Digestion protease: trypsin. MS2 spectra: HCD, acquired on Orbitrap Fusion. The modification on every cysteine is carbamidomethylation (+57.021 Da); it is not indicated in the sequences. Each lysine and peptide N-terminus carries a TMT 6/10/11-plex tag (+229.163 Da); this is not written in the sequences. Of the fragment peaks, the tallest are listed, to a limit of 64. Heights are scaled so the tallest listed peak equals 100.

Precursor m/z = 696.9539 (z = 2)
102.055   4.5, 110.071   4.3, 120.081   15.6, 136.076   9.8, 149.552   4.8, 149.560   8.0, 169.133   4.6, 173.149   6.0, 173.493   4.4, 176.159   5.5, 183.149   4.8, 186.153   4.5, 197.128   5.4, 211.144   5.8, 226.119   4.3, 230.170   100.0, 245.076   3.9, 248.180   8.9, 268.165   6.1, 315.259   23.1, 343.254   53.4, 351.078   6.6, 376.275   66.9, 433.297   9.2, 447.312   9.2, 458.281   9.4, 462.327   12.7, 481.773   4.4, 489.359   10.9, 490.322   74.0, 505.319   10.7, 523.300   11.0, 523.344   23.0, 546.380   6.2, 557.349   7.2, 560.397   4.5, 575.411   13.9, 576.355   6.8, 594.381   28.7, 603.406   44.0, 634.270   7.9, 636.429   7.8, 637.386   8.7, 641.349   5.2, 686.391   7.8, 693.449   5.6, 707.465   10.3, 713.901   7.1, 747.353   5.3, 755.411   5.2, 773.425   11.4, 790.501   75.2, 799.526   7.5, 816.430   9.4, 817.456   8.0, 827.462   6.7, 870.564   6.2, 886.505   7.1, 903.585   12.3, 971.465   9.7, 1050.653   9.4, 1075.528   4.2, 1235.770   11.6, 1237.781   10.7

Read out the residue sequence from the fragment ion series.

The precursor ion at m/z 696.9539 carries charge 2+, so its neutral mass is 1391.893 Da.

y ions, from the C-terminus, starting at water plus a proton (19.018):
y1 376.275: +357.257 = K(+229.16)
y2 523.344: +147.069 = F
y3 594.381: +71.037 = A
y4 693.449: +99.068 = V
y5 790.501: +97.052 = P
y6 903.585: +113.084 = L/I
y7 1050.653: +147.068 = F
From: last y ion; to: whole peptide (MH+); difference: 342.25 = L/I with the terminal +229.16

Starting from a proton (1.007), the b series reads from the N-terminus:
b1 343.254: +342.247 = L/I with the terminal +229.16
b2 490.322: +147.068 = F
b3 603.406: +113.084 = L/I
b5 799.526: +196.120 = a gap that could be P + V
b6 870.564: +71.038 = A
Beyond the last b ion, up to the whole peptide (MH+, less water): 504.33 = a gap that could be F + K(+229.16)

The matching peptide is LFLPVAFK; 1391.895 Da is its calculated mass. Telling L from I takes more than these masses.

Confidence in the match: secure
Assignments:
mz,ion
230.170,whole tag
790.501,y5
490.322,b2
376.275,y1
343.254,b1
603.406,b3
594.381,y3
315.259,a1
523.344,y2
120.081,imm F
575.411,a3
462.327,a2
903.585,y6
1050.653,y7
799.526,b5
870.564,b6
268.165,int. PVA
211.144,int. LP
693.449,y4
197.128,int. PV
183.149,int. LP-CO
169.133,int. PV-CO